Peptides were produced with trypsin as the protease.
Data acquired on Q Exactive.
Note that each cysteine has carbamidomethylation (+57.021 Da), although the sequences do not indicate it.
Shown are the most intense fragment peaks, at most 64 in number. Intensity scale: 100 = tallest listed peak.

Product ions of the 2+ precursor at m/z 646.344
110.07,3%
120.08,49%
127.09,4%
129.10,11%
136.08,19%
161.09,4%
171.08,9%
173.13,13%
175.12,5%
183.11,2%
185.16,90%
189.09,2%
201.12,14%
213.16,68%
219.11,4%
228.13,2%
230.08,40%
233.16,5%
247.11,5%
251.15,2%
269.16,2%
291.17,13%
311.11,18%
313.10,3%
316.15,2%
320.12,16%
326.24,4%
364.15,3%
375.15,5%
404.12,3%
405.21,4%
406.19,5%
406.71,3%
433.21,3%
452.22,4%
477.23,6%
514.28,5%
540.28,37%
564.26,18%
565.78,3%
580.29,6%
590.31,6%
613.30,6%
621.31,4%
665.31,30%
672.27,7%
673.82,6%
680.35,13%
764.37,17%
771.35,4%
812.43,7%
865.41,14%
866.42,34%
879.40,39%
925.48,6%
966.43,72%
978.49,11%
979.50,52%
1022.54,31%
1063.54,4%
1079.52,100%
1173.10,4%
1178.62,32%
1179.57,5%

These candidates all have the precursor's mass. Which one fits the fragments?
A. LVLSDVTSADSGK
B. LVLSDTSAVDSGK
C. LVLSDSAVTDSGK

Answer: A
Matched b and y fragment ions: 11 for A, 8 for B and 8 for C.

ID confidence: confident, 99%
Labelled peaks: 291.17 is y3, 406.19 is y4, 477.23 is y5, 564.26 is y6, 665.31 is y7, 764.37 is y8, 879.40 is y9, 966.43 is y10, 1079.52 is y11, 213.16 is b2, 326.24 is b3, 129.10 is y1-H2O, 185.16 is a2, 161.09 is TS-CO internal, 171.08 is TS-H2O internal, 173.13 is LS-CO internal, 183.11 is LS-H2O internal, 189.09 is TS internal, 201.12 is LS internal, 316.15 is LSD internal, 375.15 is TSAD internal